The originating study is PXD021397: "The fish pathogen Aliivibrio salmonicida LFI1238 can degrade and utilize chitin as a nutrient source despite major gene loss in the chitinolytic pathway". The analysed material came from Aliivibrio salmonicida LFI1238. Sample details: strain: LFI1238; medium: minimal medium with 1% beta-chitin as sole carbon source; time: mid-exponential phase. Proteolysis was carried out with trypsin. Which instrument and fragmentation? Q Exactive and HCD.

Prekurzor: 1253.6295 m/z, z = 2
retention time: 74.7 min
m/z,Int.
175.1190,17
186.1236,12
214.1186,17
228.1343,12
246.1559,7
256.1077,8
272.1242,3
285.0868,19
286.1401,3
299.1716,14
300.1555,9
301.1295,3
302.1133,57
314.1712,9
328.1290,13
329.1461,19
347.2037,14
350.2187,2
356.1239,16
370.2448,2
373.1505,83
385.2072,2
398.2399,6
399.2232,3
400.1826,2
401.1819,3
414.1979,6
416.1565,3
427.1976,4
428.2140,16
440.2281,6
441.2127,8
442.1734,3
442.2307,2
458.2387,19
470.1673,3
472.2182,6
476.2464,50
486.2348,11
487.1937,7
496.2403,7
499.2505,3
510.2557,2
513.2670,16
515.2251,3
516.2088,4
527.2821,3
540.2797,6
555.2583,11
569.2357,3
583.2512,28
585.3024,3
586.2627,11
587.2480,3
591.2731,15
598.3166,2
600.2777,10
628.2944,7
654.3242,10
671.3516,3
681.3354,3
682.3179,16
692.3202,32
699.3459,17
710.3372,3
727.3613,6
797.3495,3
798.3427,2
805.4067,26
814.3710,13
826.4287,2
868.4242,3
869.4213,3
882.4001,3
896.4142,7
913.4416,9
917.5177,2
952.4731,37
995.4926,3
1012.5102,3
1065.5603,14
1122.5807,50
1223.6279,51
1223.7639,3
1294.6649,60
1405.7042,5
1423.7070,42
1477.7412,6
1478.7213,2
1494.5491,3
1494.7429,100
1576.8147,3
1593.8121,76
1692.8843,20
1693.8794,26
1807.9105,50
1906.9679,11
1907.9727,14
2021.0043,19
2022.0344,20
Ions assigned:
175.1190 y_1+
246.1559 y_2+
347.2037 y_3+
476.2464 y_4+
591.2731 y_5+
692.3202 y_6+
805.4067 y_7+
952.4731 y_8+
1065.5603 y_9+
1122.5807 y_10+
1223.6279 y_11+
1294.6649 y_12+
1423.7070 y_13+
1494.7429 y_14+
1593.8121 y_15+
1692.8843 y_16+
1807.9105 y_17+
1906.9679 y_18+
2021.0043 y_19+
302.1133 b_2+
373.1505 b_3+
486.2348 b_4+
600.2777 b_5+
699.3459 b_6+
814.3710 b_7+
913.4416 b_8+
1012.5102 b_9+
458.2387 y_4-H2O+
1405.7042 y_13-H2O+
583.2512 b_5-NH3+
681.3354 b_6-H2O+
682.3179 b_6-NH3+
797.3495 b_7-NH3+
896.4142 b_8-NH3+
995.4926 b_9-NH3+
671.3516 a_6+
186.1236 int. NV-CO
214.1186 int. NV
228.1343 int. IN
272.1242 int. AEA
299.1716 int. AIN
300.1555 int. DAI
314.1712 int. VDV
329.1461 int. NVD
385.2072 int. DVVA
398.2399 int. AINV
399.2232 int. VVAE
414.1979 int. DAIN
428.2140 int. NVDV
442.2307 int. INVD
1693.8794 y_16+ iso1
1907.9727 y_18+ iso1
Putative IDs: {"WDAINVDVVAEATGLFLTDETAR": "firm"}
PTMs: none
Formula: C111H172N28O38
Theoretical neutral mass: 2505.2387 Da
Mass error: +2.3 ppm
Intensity explained: 81%
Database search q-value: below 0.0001
Protein match: Glyceraldehyde-3-phosphate dehydrogenase (gap, B6ENP0)
Protein's organism: Aliivibrio salmonicida
Observed mass: 2505.244 Da
Stretches of unproven order: W1-D2